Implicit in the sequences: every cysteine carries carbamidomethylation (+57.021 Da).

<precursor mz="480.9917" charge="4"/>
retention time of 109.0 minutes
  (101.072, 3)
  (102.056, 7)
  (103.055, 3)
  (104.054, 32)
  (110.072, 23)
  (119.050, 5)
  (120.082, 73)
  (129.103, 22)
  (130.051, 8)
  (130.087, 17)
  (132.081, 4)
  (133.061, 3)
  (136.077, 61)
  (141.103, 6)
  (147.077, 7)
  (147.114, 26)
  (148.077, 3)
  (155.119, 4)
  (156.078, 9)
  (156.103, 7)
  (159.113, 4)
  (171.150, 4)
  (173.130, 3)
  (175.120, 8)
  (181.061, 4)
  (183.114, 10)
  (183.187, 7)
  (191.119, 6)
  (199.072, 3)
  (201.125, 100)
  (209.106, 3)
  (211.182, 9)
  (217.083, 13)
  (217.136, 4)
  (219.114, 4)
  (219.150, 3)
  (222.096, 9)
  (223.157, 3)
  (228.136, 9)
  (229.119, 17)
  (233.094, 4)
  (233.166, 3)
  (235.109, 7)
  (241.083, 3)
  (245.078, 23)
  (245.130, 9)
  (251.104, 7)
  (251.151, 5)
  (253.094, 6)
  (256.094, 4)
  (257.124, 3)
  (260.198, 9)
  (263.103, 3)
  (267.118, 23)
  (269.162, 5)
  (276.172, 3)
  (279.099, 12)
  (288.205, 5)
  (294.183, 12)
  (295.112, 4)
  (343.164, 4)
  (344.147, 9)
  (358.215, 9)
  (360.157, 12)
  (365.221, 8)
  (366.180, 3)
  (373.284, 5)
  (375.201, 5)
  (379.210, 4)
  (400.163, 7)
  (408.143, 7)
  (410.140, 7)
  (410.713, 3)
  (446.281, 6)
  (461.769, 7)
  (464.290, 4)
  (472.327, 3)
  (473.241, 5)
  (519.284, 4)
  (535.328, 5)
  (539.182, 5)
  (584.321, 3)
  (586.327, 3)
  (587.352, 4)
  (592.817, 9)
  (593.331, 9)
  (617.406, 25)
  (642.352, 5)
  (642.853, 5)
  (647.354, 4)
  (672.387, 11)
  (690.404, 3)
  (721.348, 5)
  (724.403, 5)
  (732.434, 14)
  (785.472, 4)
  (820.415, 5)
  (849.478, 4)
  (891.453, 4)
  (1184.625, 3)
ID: MYDEVVFDHLHAVAFK
Match confidence: 99%
Not ruled out: none in contention
Elemental formula: C90H129N21O24S; Mass error: +7.1 ppm; Matched intensity: 44%; Cleavages seen: 14 of 15; Protein: mitochondrial processing peptidase (MAS1, A0A1D8PCY8); Protein positions: 161-176; Observed mass: 1919.938 Da; Residues whose order the peaks leave open: M1-Y2
Peak identities:
Imm-F	120.082
Imm-Y	136.077
Imm-M	104.054
y1	147.114
a2	267.118
Imm-H	110.072
y1-18	129.103
y1-17	130.087
y2	294.183
y6	672.387
y3^2+	183.114
y10^2+	592.817
y3	365.221
YDE internal	408.143
b3	410.140
y8^2+	461.769
FDH internal	400.163
Imm-E	102.056
y4-18	446.281
y11^2+ isotope	642.853
y5	535.328
y11^2+	642.352
b4	539.182
y9^2+	519.284
y7	785.472
b2	295.112
y4	464.290
HAVA internal	379.210
DHL internal	366.180
y10	1184.625
y2-18	276.172
Probably mixed in: DIDPFILK (2+, m/z 480.78): b2 229.119, y2 260.198, b3 344.147, y3 373.284, y5 617.406, y6 732.434

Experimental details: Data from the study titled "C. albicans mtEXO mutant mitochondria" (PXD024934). The sample material stems from Candida albicans. Sample conditions: material: isolated mitochondria; extract: FASP trypsin digest. Proteins were proteolysed with trypsin. For these measurements the instrument was LTQ Orbitrap Elite and fragmentation was done by HCD.